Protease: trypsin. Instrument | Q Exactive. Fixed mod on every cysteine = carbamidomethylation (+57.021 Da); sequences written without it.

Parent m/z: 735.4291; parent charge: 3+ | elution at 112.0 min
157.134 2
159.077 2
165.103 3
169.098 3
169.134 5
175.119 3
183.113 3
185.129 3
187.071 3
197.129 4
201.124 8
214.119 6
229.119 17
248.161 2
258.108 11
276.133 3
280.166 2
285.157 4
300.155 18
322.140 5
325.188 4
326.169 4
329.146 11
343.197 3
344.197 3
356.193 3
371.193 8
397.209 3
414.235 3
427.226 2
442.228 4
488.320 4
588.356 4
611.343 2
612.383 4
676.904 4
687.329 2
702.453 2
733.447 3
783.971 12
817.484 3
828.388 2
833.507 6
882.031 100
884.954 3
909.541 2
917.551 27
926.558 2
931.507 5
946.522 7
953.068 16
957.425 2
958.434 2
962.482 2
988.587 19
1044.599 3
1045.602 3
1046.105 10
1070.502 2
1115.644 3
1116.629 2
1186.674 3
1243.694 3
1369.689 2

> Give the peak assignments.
{"157.13": "internal-AL-CO", "159.08": "internal-DA-CO", "169.10": "internal-AP", "169.13": "internal-PV-CO", "175.12": "y1", "185.13": "internal-AL", "187.07": "internal-DA", "197.13": "internal-PV", "201.12": "a2", "214.12": "internal-AAA", "229.12": "b2", "258.11": "internal-DAA", "300.16": "b3", "329.15": "internal-DAAA", "343.20": "a4", "371.19": "b4", "414.24": "a5", "442.23": "b5", "611.34": "internal-PVTIEA", "612.38": "y12^2", "676.90": "y13^2", "733.45": "y14^2", "783.97": "y15^2", "833.51": "y16^2", "882.03": "y17^2", "917.55": "y18^2", "926.56": "y9", "953.07": "y19^2", "988.59": "y20^2", "1046.11": "y21^2"}

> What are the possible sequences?
LDAAAPVTIEALLAAGVVTRPR
Reliability: confident, 99%
Likely interfering peptide: FQPVFVDEPTVEDTISILR/3 at m/z 735.72, with b2 276.13, y4 488.32, y6 702.45, y7 817.48, y8 946.52, y11 1243.69